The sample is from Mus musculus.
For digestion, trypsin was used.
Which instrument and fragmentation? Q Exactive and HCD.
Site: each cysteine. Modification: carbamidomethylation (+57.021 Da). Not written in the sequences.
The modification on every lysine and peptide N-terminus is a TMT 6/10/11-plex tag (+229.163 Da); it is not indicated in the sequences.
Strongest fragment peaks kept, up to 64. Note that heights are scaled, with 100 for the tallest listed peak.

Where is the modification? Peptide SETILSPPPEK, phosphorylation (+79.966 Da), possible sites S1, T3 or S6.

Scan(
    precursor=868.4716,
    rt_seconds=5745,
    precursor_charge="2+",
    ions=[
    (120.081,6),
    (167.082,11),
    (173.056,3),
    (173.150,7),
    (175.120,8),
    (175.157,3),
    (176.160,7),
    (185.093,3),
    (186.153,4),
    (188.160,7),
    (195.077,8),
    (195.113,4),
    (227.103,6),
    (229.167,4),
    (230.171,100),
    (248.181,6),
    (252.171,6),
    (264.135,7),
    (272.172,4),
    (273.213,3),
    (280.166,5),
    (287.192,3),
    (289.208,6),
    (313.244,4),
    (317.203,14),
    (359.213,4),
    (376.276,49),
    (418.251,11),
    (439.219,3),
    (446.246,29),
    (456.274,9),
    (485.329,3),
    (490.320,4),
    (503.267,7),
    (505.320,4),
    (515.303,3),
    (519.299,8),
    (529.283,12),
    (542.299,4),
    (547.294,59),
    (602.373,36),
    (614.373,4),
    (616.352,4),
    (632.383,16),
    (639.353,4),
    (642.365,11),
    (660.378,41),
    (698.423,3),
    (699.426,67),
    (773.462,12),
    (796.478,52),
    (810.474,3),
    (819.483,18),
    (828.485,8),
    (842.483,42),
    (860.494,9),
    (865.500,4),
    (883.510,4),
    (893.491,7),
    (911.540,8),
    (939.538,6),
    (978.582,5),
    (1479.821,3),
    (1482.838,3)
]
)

A fit to b3 at 547.294, b4 at 660.378 and b5 at 773.462 is obtained with S6 and not with T3. A fit to b2 at 446.246, b3 at 547.294 and b4 at 660.378 is obtained with S6 and not with S1. The site is S6, and the peptide is written SETILS(ph)PPPEK.

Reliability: confident
Annotated peaks: 230.171 tag ion, 699.426 y4, 547.294 b3, 796.478 y5, 376.276 y1, 842.483 b6-H3PO4, 660.378 b4, 602.373 y3, 446.246 b2, 819.483 prec-H3PO4 2+, 632.383 a4, 317.203 b1, 529.283 b3-H2O, 773.462 b5, 642.365 b4-H2O, 418.251 a2, 519.299 a3, 289.208 a1, 939.538 b7-H3PO4, 227.103 int(PE), 978.582 y7-H3PO4, 865.500 y6-H3PO4, 195.113 int(PP), 505.320 y2